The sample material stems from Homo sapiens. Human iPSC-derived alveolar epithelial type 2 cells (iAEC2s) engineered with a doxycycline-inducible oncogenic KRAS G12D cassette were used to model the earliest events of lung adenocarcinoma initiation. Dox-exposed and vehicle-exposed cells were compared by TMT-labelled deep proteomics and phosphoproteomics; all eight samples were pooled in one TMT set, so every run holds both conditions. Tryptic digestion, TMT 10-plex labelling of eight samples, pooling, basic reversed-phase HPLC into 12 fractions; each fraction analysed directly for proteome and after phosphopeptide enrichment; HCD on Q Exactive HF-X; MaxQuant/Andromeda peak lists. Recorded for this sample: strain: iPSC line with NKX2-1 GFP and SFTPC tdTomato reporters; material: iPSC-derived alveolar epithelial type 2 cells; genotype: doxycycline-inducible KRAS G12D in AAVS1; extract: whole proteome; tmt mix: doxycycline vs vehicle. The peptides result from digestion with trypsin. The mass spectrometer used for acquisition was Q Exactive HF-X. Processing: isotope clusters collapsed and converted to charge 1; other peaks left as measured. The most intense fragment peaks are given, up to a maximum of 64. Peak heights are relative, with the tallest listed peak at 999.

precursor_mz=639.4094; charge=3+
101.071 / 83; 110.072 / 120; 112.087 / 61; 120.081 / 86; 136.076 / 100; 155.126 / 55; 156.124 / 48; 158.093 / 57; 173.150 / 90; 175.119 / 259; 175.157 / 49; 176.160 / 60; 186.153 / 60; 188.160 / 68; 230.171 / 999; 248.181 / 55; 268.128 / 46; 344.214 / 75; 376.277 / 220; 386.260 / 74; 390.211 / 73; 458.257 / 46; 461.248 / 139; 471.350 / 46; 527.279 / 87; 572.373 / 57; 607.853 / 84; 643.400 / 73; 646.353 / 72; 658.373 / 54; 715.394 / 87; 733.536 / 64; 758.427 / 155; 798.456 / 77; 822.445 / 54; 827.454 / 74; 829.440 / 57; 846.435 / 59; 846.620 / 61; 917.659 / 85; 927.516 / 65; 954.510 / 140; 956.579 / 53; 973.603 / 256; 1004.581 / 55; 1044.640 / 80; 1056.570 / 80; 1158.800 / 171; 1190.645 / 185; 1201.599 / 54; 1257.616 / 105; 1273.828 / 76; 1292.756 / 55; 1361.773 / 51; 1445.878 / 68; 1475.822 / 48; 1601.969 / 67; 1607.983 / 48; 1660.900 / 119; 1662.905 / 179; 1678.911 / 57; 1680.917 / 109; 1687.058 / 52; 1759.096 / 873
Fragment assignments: y1+ at 376.277, y2+ at 733.536, y3+ at 846.620, y4+ at 917.659, y6+ at 1158.800, y7+ at 1273.828, y9+ at 1445.878, b2+ at 471.350, b4+ at 643.400, b5+ at 758.427, imm(Q) at 101.071, intact tag at 230.171
Top candidate: LK[TMT6plex]GDDLQAIK[TMT6plex]K[TMT6plex]
Posterior probability: 0.90
Formula: C78[13C]12H157N18[15N]3O23
Error: -0.6 ppm
Share of listed intensity explained: 29%
Bonds covered: 7 of 10
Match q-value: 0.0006